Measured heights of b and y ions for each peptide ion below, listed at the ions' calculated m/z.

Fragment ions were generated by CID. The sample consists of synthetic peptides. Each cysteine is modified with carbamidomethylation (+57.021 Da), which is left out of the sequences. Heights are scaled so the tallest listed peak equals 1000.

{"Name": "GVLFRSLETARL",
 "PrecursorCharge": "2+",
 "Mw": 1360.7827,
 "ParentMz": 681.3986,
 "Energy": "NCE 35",
 "mz_values": [615.85, 902.51, 460.29, 789.45, 573.35, 652.89, 589.33, 1074.59, 603.35, 660.38, 702.41, 773.47, 1003.56, 270.18, 473.28, 546.81, 1092.62],
 "intensity_values": [1000, 905, 619, 524, 476, 381, 190, 190, 143, 143, 143, 143, 143, 95, 95, 95, 48],
 "ion": ["b11 2+", "b8", "y4", "y7", "b5", "y11 2+", "y5", "b10", "y10 2+", "b6", "y6", "b7", "b9", "b3", "y8 2+", "y9 2+", "y9"]}

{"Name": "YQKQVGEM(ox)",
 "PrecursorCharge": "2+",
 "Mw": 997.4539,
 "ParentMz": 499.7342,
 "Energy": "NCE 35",
 "mz_values": [707.34, 292.13, 647.35, 352.12, 420.22, 579.24, 274.64, 166.05, 451.19, 833.42, 548.28, 704.37, 835.40, 418.20, 352.69],
 "intensity_values": [1000, 490, 440, 310, 220, 170, 140, 100, 100, 90, 70, 60, 40, 20, 10],
 "ion": ["y6", "b2", "b5", "y3", "b3", "y5", "b4 2+", "y1", "y4", "b7", "b4", "b6", "y7", "y7 2+", "b6 2+"]}

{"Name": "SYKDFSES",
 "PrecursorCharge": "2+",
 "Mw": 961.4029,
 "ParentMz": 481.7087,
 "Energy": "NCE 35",
 "mz_values": [429.19, 712.31, 857.37, 251.10, 728.33, 641.29, 322.12, 584.22, 235.09, 379.20, 438.19, 364.67, 469.19, 494.22, 356.66, 875.38],
 "intensity_values": [1000, 980, 920, 340, 260, 250, 110, 110, 100, 70, 60, 50, 50, 50, 20, 20],
 "ion": ["b7 2+", "y6", "b7", "b2", "b6", "b5", "y3", "y5", "y2", "b3", "y7 2+", "b6 2+", "y4", "b4", "y6 2+", "y7"]}

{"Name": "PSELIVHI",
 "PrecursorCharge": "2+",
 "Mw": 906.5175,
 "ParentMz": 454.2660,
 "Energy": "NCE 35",
 "mz_values": [388.72, 723.44, 776.43, 810.47, 368.23, 427.22, 269.16, 639.37, 594.40, 481.31, 540.30, 314.13, 185.09, 362.22, 132.10, 297.70, 405.74],
 "intensity_values": [1000, 250, 200, 200, 190, 190, 180, 150, 140, 120, 120, 110, 100, 70, 50, 20, 20],
 "ion": ["b7 2+", "y6", "b7", "y7", "y3", "b4", "y2", "b6", "y5", "y4", "b5", "b3", "b2", "y6 2+", "y1", "y5 2+", "y7 2+"]}

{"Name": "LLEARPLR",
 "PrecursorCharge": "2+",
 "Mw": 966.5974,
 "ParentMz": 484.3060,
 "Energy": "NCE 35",
 "mz_values": [306.70, 385.26, 793.49, 175.12, 583.36, 227.18, 427.26, 371.22, 741.44, 356.22, 612.39, 271.18, 288.20, 397.25, 541.36, 680.41],
 "intensity_values": [1000, 320, 260, 170, 150, 100, 90, 60, 60, 30, 30, 20, 10, 10, 10, 10],
 "ion": ["y5 2+", "y3", "b7", "y1", "b5", "b2", "b4", "y6 2+", "y6", "b3", "y5", "y4 2+", "y2", "b7 2+", "y4", "b6"]}

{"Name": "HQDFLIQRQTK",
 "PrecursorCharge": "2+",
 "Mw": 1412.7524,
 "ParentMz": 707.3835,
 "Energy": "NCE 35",
 "mz_values": [1033.62, 638.85, 1148.64, 634.33, 660.38, 773.46, 381.15, 583.81, 266.12, 532.32, 754.39, 641.30, 886.55, 248.16, 517.31, 1276.70, 528.22, 1038.55, 882.45, 519.78, 1166.61, 376.22, 574.82, 1267.65],
 "intensity_values": [1000, 948, 896, 638, 466, 396, 345, 310, 276, 276, 259, 241, 207, 138, 138, 138, 121, 121, 103, 69, 52, 34, 34, 34],
 "ion": ["y8", "y10 2+", "y9", "b10 2+", "y5", "y6", "b3", "b9 2+", "b2", "y4", "b6", "b5", "y7", "y2", "y8 2+", "y10", "b4", "b8", "b7", "b8 2+", "b9", "y3", "y9 2+", "b10"]}

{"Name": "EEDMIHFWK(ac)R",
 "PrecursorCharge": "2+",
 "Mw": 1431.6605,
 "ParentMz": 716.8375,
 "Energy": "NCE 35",
 "mz_values": [815.43, 678.37, 531.30, 587.79, 755.30, 928.52, 902.37, 530.28, 652.32, 408.22, 374.12, 1258.56, 345.22, 505.16, 618.24, 1059.56, 1088.45, 464.76, 1174.58, 544.73],
 "intensity_values": [1000, 590, 330, 270, 180, 170, 160, 150, 130, 110, 80, 80, 70, 60, 60, 50, 40, 30, 30, 10],
 "ion": ["y5", "y4", "y3", "y8 2+", "b6", "y6", "b7", "y7 2+", "y9 2+", "y5 2+", "b3", "b9", "y2", "b4", "b5", "y7", "b8", "y6 2+", "y8", "b8 2+"]}

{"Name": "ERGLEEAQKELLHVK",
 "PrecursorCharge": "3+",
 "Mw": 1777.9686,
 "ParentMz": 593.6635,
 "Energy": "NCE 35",
 "mz_values": [585.30, 767.40, 816.94, 738.45, 533.32, 698.88, 714.34, 913.44, 785.38, 866.55, 609.41, 496.32, 747.42, 433.78, 246.18, 383.24, 456.26, 497.81, 825.47, 521.27, 642.33, 393.19, 457.22, 1041.53, 228.63, 286.15, 369.73, 718.91, 994.60, 343.17, 597.85, 662.37],
 "intensity_values": [1000, 830, 710, 430, 360, 340, 300, 280, 190, 190, 170, 120, 120, 110, 100, 100, 80, 80, 80, 70, 60, 40, 40, 40, 30, 30, 20, 20, 20, 10, 10, 10],
 "ion": ["b5", "b13 2+", "b14 2+", "y6", "y9 2+", "b12 2+", "b6", "b8", "b7", "y7", "y5", "y4", "y13 2+", "y7 2+", "y2", "y3", "b4", "y8 2+", "y14 2+", "b9 2+", "b11 2+", "b7 2+", "b8 2+", "b9", "b4 2+", "b2", "y6 2+", "y12 2+", "y8", "b3", "y10 2+", "y11 2+"]}

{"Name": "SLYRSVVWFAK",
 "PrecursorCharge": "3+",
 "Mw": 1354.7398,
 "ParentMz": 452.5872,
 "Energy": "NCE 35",
 "mz_values": [578.32, 650.37, 551.30, 353.70, 201.12, 325.69, 403.23, 706.39, 276.15, 365.22, 496.79, 520.29, 805.46, 375.22, 569.81, 605.32, 634.86],
 "intensity_values": [1000, 210, 140, 120, 100, 80, 70, 70, 20, 20, 20, 20, 20, 10, 10, 10, 10],
 "ion": ["y9 2+", "y5", "y4", "b6 2+", "b2", "y5 2+", "b7 2+", "b6", "y4 2+", "y3", "y8 2+", "b4", "b7", "y6 2+", "b9 2+", "b10 2+", "y10 2+"]}

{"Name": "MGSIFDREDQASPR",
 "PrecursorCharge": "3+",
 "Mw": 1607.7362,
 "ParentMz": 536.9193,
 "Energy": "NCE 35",
 "mz_values": [610.79, 739.36, 710.84, 468.72, 667.33, 430.24, 479.74, 359.20, 526.23, 558.30, 276.10, 389.19, 590.26, 189.07, 272.17, 673.33, 802.37, 625.78, 651.28, 669.29, 279.65, 401.69],
 "intensity_values": [1000, 830, 350, 340, 190, 100, 90, 80, 80, 80, 50, 50, 50, 40, 30, 30, 30, 20, 20, 20, 10, 10],
 "ion": ["y10 2+", "y13 2+", "y12 2+", "b8 2+", "y11 2+", "y4", "y8 2+", "y3", "b9 2+", "y5", "b3", "b4", "b10 2+", "b2", "y2", "y6", "y7", "b11 2+", "b6", "b12 2+", "y5 2+", "y7 2+"]}

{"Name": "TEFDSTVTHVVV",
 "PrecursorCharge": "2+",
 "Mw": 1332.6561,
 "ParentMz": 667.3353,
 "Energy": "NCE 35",
 "mz_values": [608.80, 559.26, 1117.52, 509.73, 1103.57, 231.10, 554.33, 493.19, 841.48, 956.50, 1018.45, 1216.58, 217.15, 552.29, 653.40, 378.17, 453.28, 754.45, 780.34, 580.22],
 "intensity_values": [1000, 530, 230, 110, 110, 80, 60, 50, 40, 40, 40, 40, 30, 30, 30, 20, 20, 20, 20, 10],
 "ion": ["b11 2+", "b10 2+", "b10", "b9 2+", "y10", "b2", "y5", "b4", "y8", "y9", "b9", "b11", "y2", "y10 2+", "y6", "b3", "y4", "y7", "b7", "b5"]}